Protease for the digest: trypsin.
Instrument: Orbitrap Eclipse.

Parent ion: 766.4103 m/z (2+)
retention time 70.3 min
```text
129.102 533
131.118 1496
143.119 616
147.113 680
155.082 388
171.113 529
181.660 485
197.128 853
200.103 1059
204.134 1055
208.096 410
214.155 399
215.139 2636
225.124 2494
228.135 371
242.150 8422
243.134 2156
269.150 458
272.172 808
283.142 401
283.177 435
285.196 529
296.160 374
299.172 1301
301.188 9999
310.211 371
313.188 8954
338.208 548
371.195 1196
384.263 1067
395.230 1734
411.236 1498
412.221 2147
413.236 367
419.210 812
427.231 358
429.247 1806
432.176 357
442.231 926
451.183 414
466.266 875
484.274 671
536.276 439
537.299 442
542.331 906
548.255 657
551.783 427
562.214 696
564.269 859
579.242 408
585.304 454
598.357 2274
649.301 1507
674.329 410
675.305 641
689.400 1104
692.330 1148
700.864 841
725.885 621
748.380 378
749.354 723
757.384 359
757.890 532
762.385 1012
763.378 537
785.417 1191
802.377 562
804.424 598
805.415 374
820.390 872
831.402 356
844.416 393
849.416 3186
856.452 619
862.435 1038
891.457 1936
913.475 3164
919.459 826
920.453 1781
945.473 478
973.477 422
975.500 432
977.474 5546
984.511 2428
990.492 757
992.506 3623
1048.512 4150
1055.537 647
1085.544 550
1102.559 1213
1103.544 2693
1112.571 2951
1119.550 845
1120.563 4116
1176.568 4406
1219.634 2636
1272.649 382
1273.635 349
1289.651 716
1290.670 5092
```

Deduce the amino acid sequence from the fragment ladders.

Converting the precursor at m/z 766.4103 (2+) to neutral mass gives 1530.806 Da.

y series, read from the C-terminus, starting from water plus a proton (19.018):
y1 147.113: +128.095 = K
y2 204.134: +57.021 = G
y3 301.188: +97.054 = P
y4 429.247: +128.059 = Q
y5 542.331: +113.084 = L/I
y6 689.400: +147.069 = F
y7 804.424: +115.024 = D
y8 891.457: +87.033 = S
y9 992.506: +101.049 = T
y10 1120.563: +128.057 = Q
y11 1219.634: +99.071 = V
y12 1290.670: +71.036 = A
Spacing between the final y ion and MH+: 241.14 = tentatively L/I + Q, order unknown

Start at 1.007 (a proton) and follow the b series from the N-terminus:
b2 242.150: +241.143 = tentatively L/I + Q, order unknown
b3 313.188: +71.038 = A
b(n) 990.492: +677.304 = a gap, left open

Together the steps give <gap 241.143>AVQTSDFLQPGK, with each open stretch written as its mass. L is written for L/I.

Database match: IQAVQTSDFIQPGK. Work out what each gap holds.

IQ accounts for the 241.143 gap (calc. 241.143).
Peptide mass: 1530.804 Da (calculated).

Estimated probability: 0.99
Annotation:
y(1)-H2O 129.102
int(AV-CO) 143.119
y(1) 147.113
int(PG) 155.082
int(AV) 171.113
int(QA) 200.103
y(2) 204.134
a(2) 214.155
b(2)-NH3 225.124
int(VQ) 228.135
b(2) 242.150
int(QPG) 283.142
y(3)-H2O 283.177
a(3) 285.196
b(3)-NH3 296.160
int(QAV) 299.172
y(3) 301.188
b(3) 313.188
b(4)-NH3 395.230
y(4)-H2O 411.236
y(4)-NH3 412.221
int(QAVQ) 427.231
y(4) 429.247
int(QTSD) 432.176
int(TSDF) 451.183
y(5) 542.331
y(10)-H2O++ 551.783
y(6) 689.400
y(13)-H2O++ 700.864
parent-NH3++ 757.890
y(7) 804.424
y(8) 891.457
b(9) 990.492
y(9) 992.506
y(10)-H2O 1102.559
y(10)-NH3 1103.544
y(10) 1120.563
y(11) 1219.634
y(12)-H2O 1272.649
y(12)-NH3 1273.635
y(12) 1290.670
Likely co-fragmented peptide: ELIGAAGASLTEM(+15.99)PR, charge 2, m/z 766.39; its peaks: b(2) 243.134, y(2) 272.172, y(3) 419.210, b(5) 484.274, y(5) 649.301, y(6) 762.385, y(7) 849.416, y(8) 920.453, y(9) 977.474, y(10) 1048.512, y(11) 1119.550, y(12) 1176.568, y(13) 1289.651